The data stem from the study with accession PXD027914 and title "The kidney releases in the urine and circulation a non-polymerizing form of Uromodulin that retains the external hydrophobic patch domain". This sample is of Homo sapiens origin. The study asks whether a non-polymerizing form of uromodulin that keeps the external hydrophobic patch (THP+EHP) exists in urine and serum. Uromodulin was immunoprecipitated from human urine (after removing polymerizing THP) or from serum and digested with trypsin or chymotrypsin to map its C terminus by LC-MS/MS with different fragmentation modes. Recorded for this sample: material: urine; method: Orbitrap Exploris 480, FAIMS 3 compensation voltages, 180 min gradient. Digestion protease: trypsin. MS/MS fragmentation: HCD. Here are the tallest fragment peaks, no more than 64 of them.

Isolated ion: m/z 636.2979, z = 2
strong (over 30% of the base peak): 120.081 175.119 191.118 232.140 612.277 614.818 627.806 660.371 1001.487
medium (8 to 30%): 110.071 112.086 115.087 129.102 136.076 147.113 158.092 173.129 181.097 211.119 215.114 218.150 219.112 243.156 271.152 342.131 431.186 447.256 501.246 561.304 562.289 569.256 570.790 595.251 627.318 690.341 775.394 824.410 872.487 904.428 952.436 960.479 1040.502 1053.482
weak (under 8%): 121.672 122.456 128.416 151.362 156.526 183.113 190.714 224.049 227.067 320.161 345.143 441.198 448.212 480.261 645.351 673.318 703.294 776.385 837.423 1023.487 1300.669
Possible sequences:
- FATDFQDSAAAK (confidence 98%)
Modified residues: none
Formula: C56H82N14O20
Calculated mass: 1270.5830 Da
Precursor mass error: -1.4 ppm
Intensity explained: 23%
Bonds covered: 7 of 11
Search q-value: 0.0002
Species: Homo sapiens
Termini: one end was not made by the enzyme
Fragment annotation:
120.081 → immonium F
129.102 → y1-H2O
147.113 → y1
191.118 → a2
218.150 → y2
219.112 → b2
320.161 → b3
345.143 → internal DSAA
447.256 → y5
562.289 → y6
673.318 → y7-NH3
690.341 → y7
952.436 → y9
1053.482 → y10